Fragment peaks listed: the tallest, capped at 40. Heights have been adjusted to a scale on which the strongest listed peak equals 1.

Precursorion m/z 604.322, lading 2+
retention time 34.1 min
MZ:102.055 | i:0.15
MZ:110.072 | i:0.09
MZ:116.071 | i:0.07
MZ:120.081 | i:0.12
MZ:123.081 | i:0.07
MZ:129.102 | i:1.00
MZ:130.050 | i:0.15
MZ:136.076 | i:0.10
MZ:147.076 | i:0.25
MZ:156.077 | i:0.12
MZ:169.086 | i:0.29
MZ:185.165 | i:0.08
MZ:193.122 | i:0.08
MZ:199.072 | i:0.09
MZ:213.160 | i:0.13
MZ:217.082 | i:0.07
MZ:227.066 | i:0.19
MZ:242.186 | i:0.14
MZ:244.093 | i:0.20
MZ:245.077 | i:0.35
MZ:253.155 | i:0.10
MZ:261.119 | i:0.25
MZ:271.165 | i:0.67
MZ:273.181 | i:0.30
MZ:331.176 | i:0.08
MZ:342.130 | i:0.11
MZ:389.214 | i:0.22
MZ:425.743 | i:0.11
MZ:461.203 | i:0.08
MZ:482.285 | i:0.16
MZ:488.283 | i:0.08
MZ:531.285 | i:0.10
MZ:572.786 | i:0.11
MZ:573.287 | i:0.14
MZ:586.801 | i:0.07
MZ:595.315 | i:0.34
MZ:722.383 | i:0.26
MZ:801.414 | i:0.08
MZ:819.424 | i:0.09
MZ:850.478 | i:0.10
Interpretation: EDLKSFVKNQ (very high, 99%)
Modified residues: none; Molecular formula: C53H86N14O18; Theoretical neutral mass: 1206.6245 Da; Intensity explained: 50%; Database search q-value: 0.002; Protein's organism: Mus musculus; Precursor neutral mass: 1206.629 Da; Residues the ladder does not order: E1-D2
Fragment ions:
102.055,a1
120.081,Imm-F
130.050,y1-NH3
147.076,y1
217.082,a2
227.066,b2-H2O
242.186,int(LK)
244.093,y2-NH3
245.077,b2
261.119,y2
389.214,y3
425.743,y7²⁺
482.285,y8²⁺
488.283,y4
531.285,b9²⁺
573.287,b5
595.315,parent-H2O²⁺
722.383,y6
801.414,b7-H2O
819.424,b7
850.478,y7

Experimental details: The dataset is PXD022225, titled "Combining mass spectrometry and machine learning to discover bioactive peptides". Organism(s): Mus musculus. Sample conditions: material: brain; strain: C57BL/KS; genotype: Lepr db/+; health: lean control; time: age 15 weeks. Enzyme: none (no digestion step). Fragmented using HCD.